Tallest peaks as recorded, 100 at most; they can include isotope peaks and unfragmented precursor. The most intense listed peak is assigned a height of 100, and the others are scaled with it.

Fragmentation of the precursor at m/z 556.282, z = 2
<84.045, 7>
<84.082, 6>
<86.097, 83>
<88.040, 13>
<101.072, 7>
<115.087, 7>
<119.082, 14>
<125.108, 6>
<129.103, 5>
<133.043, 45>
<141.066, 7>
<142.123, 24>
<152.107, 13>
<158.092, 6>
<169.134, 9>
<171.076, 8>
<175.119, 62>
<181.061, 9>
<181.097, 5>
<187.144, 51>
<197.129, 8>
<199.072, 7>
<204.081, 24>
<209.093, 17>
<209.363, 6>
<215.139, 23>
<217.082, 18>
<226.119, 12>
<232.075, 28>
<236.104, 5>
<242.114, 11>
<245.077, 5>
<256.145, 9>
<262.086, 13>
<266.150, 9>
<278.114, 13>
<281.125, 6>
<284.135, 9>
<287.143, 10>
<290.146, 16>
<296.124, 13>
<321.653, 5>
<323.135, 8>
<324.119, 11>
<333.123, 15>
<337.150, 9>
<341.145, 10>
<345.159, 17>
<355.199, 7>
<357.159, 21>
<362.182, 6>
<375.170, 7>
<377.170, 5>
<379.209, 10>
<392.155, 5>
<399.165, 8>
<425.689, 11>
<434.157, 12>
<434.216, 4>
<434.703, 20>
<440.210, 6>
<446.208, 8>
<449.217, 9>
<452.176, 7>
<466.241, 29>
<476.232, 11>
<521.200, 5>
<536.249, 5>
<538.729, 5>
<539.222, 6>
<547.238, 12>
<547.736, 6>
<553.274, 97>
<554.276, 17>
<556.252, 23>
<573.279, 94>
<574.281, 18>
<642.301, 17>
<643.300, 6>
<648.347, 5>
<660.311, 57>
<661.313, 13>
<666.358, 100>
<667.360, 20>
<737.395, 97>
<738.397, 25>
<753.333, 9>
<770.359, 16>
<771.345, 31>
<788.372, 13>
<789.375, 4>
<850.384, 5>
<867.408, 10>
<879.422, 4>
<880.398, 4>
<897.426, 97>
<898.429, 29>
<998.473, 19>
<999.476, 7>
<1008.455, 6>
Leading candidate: LTC[Carbamidomethyl]ALSSGFR (very high)
PTMs: carbamidomethylation on C3
Chemical formula: C47H78N14O15S
Intensity explained: 56%
Bond coverage: 8 of 9
Annotated peaks: 175.12 [y1 +R]; 379.21 [y3 +GF]; 466.24 [y4 +S]; 553.27 [y5 +S]; 666.36 [y6 +L]; 737.40 [y7 +A]; 897.43 [y8 +C[Carbamidomethyl]]; 449.22 [y8++]; 998.47 [y9 +T]; 215.14 [b2 +LT]; 375.17 [b3 +C[Carbamidomethyl]]; 446.21 [b4 +A]; 158.09 [y1-NH3]; 362.18 [y3-NH3]; 536.25 [y5-NH3]; 648.35 [y6-H2O]; 879.42 [y8-H2O]; 880.40 [y8-NH3]; 440.21 [y8-H2O++]; 197.13 [b2-H2O]; 357.16 [b3-H2O]; 187.14 [a2]; 204.08 [internal-C[Carbamidomethyl]A-CO]; 232.08 [internal-C[Carbamidomethyl]A]; 262.09 [internal-TC[Carbamidomethyl]]; 333.12 [internal-TC[Carbamidomethyl]A]; 345.16 [internal-C[Carbamidomethyl]AL]; 86.10 [Imm-L/I]; 133.04 [Imm-C(cam)]; 554.28 [y5 iso1]; 667.36 [y6 iso1]; 738.40 [y7 iso1]; 898.43 [y8 iso1]; 999.48 [y9 iso1]

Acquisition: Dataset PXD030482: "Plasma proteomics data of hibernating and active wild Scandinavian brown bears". Sample: Ursus arctos arctos. Sample conditions: material: blood plasma (EDTA); extract: 50K MWCO filter permeate. Protein cleavage by trypsin. Fragmentation was carried out by HCD, with Q Exactive HF as the instrument.